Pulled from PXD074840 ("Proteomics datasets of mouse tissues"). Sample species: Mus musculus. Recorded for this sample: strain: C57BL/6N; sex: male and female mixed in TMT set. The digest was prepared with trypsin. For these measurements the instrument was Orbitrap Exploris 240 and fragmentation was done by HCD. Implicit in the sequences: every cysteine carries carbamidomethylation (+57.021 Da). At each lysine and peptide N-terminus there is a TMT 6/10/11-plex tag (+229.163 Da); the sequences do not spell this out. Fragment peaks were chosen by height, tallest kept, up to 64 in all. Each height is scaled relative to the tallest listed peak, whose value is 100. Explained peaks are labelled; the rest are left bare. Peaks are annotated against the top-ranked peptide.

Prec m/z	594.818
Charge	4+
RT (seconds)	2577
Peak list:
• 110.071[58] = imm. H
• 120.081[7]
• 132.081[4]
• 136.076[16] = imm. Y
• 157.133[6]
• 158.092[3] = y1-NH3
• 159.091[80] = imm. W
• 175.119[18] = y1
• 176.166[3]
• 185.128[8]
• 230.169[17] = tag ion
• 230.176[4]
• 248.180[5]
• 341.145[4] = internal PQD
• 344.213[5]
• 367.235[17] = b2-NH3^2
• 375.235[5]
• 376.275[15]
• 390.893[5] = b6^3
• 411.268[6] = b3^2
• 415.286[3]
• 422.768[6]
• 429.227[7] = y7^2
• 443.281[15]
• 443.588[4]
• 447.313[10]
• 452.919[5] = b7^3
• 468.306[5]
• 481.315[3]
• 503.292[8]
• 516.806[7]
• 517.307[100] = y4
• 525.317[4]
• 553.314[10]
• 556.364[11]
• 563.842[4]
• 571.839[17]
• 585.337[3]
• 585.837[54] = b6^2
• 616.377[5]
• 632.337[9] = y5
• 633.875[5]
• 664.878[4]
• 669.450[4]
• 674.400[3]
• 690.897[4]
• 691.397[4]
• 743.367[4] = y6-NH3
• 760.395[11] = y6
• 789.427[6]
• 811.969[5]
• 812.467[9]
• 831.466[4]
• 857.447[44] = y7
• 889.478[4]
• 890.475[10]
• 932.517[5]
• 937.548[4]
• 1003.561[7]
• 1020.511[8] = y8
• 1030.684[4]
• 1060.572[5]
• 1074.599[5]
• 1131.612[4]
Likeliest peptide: YKAPDHWYPQDLQTR
Match confidence: 99%
Molecular formula: C104[13C]8H164N26[15N]2O29 | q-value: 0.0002